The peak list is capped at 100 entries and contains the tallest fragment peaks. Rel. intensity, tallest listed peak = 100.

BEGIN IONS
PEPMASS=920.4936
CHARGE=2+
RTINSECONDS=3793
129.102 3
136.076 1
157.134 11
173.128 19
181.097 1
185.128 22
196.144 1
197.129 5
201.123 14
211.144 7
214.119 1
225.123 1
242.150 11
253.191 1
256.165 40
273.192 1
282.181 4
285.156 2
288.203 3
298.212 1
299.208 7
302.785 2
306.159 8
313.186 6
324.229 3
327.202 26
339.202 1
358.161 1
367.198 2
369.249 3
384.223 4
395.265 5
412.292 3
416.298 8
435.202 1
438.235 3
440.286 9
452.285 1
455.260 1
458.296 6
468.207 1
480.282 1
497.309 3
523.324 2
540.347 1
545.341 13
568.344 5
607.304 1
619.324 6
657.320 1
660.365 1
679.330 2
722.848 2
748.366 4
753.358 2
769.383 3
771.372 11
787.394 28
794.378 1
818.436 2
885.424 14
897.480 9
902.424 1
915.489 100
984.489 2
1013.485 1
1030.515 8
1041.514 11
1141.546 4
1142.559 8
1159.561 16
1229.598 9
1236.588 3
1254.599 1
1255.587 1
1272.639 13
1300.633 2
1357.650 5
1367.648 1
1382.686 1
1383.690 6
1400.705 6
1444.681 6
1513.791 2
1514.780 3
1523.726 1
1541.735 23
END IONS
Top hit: ALAALQIEDPSADELRK
Confidence: high, 99%
Modified residues: none
Calculated mass: 1838.9738 Da
Mass error: -0.6 ppm
Matched intensity: 56%
Bonds covered: 12 of 16
Precursor neutral mass: 1838.973 Da
Stretches of unproven order: A1-L2, S11-A12, L15-K17
Peaks accounted for: 915.489 = y8, 256.165 = b3, 327.202 = b4, 185.128 = b2, 1159.561 = y10, 1272.639 = y11, 545.341 = y4, 157.134 = a2, 242.150 = internal LQ, 897.480 = y8-H2O, 440.286 = b5, 416.298 = y3, 1030.515 = y9, 299.208 = a4, 313.186 = internal ALQ, 1400.705 = y12, 568.344 = b6, 384.223 = internal AALQ, 1141.546 = y10-H2O, 412.292 = a5, 129.102 = y1-H2O, 369.249 = internal LAAL, 1513.791 = y13, 818.436 = y7, 1382.686 = y12-H2O, 660.365 = y5, 1013.485 = y9-NH3, 540.347 = a6, 358.161 = internal IED

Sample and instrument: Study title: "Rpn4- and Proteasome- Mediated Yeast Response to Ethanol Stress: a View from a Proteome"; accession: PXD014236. The sample comes from Saccharomyces cerevisiae. Experimental condition: medium: YPD. Protein cleavage by trypsin. Data were collected on Q Exactive HF.